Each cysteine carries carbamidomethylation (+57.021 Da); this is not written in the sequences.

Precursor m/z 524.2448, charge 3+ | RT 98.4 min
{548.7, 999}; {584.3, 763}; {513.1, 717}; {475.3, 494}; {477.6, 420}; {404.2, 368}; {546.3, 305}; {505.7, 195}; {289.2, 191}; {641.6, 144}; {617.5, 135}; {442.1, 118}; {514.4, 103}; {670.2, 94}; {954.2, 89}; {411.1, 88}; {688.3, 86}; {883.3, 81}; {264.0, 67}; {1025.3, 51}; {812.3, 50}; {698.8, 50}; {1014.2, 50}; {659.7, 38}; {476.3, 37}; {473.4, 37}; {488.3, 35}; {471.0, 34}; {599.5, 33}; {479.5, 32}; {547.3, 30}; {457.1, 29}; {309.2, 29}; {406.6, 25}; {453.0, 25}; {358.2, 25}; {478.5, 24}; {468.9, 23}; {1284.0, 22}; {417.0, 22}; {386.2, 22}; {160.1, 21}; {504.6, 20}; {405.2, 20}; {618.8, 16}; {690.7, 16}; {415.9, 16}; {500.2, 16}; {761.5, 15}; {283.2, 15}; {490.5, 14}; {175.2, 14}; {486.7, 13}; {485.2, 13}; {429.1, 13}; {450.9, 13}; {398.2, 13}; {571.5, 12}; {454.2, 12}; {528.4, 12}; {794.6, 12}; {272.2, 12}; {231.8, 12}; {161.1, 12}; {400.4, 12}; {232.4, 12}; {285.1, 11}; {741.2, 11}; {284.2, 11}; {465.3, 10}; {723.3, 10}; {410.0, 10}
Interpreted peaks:
y3	289.2
y4	404.2
y5	475.3
y6	546.3
y7	617.5
y7++	309.2
y8	688.3
b6	471.0
b11	812.3
b12	883.3
b13	954.2
b13++	477.6
b14	1025.3
b14++	513.1
b15++	548.7
b16++	584.3
b17++	641.6
b19++	698.8
y4-H2O	386.2
y5-H2O	457.1
b13-H2O++	468.9
b12++ or y11-H2O++	442.1
b9 or b18++	670.2
y4 13C	405.2
y5 13C	476.3
y6 13C	547.3
Assignment: GPGGDSGAAAAAAAAADGGR (55%); alternatively GPGGESGGAAAAAAAADGGR (45%)
Precursor neutral mass: 1569.713 Da

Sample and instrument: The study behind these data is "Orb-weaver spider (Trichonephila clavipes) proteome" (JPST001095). The sample under study is from Trichonephila clavipes. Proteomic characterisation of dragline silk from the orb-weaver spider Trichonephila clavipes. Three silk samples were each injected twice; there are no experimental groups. Sample conditions: material: dragline silk. Enzyme: trypsin. MS/MS acquired on LTQ Orbitrap. Expect fragment mass errors of up to 0.5 m/z.